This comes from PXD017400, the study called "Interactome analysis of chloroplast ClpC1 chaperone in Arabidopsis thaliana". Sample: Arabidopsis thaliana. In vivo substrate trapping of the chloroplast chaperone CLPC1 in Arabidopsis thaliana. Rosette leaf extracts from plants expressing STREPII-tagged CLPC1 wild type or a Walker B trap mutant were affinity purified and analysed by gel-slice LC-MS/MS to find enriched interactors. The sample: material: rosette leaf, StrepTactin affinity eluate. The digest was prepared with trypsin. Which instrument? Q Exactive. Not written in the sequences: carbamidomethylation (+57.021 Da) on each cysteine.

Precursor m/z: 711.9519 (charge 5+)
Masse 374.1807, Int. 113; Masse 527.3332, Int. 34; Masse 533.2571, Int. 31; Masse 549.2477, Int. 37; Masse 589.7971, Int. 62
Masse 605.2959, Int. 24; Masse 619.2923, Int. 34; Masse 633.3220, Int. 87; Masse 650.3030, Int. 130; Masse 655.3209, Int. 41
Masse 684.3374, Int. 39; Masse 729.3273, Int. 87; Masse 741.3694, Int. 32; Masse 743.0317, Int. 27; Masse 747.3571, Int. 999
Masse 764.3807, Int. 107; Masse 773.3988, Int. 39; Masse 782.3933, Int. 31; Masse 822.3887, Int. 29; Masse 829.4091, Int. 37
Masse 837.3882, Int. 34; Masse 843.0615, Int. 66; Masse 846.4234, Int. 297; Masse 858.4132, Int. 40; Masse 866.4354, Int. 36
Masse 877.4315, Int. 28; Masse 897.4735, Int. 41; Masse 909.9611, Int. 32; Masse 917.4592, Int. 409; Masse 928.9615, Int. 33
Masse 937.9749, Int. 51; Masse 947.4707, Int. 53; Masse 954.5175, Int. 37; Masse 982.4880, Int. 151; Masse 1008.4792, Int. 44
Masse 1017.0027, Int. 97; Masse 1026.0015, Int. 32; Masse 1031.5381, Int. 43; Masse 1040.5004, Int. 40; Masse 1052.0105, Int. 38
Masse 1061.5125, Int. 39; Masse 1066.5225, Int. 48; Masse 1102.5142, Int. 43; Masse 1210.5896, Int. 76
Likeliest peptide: EW[+31.9898]KPKPVVNHNTTQGSGASSTGETLAVPTEASDK
Est. probability: 35%
Other contenders: something unlisted [65%]
Precursor neutral mass: 3554.723 Da
Explained peaks:
374.1807 → y7^2
549.2477 → y5
650.3030 → y6
655.3209 → b18^3
684.3374 → b19^3
747.3571 → y7
773.3988 → b13-H2O^2
782.3933 → b13^2
829.4091 → y8-NH3
846.4234 → y8
866.4354 → b15-NH3^2
897.4735 → b7
917.4592 → y9
937.9749 → b17-H2O^2
982.4880 → b18^2
1017.0027 → b19-H2O^2
1026.0015 → b19^2